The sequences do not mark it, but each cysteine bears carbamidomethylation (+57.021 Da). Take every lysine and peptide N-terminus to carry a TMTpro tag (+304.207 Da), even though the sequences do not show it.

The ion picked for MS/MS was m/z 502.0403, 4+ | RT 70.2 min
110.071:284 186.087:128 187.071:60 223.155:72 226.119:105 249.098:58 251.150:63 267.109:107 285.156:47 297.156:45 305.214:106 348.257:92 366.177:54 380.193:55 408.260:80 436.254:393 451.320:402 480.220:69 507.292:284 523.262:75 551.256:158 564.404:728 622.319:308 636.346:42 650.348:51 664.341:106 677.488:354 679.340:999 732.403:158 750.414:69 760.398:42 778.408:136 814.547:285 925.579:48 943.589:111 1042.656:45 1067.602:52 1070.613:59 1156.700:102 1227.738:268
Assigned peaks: 110.071 = immonium H; 186.087 = internal AN; 187.071 = internal AD; 223.155 = internal HI-CO; 249.098 = internal EH-H2O; 251.150 = internal HI; 267.109 = internal EH; 285.156 = internal VAN; 305.214 = tag ion; 366.177 = internal VEH; 380.193 = internal EHI; 408.260 = a1; 436.254 = b1; 451.320 = y1; 480.220 = internal NVEH; 507.292 = b2; 564.404 = y2; 622.319 = b3; 677.488 = y3; 679.340 = b4; 750.414 = a5; 760.398 = b5-H2O; 778.408 = b5; 814.547 = y4; 925.579 = y5-H2O; 943.589 = y5; 1042.656 = y6; 1156.700 = y7; 1227.738 = y8
Top hit: MADGVANVEHILK (confidence 99%)
PTMs: only the fixed ones
Mass error: -0.1 ppm
Intensity explained: 86%
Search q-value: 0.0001
Protein match: 5'-nucleotidase (Nt5c3a, A6K120)
Protein's organism: Rattus norvegicus
Order not fixed by the main ion series: none

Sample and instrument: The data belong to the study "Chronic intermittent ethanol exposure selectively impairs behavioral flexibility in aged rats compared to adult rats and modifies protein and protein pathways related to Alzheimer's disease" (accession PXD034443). Taxon: Rattus norvegicus. The sample: material: hippocampus; time: aged (70 weeks old at start); tmt mix: ethanol gavage and water gavage rats; fraction: 3. The protease used was trypsin. MS/MS acquired on Q Exactive HF.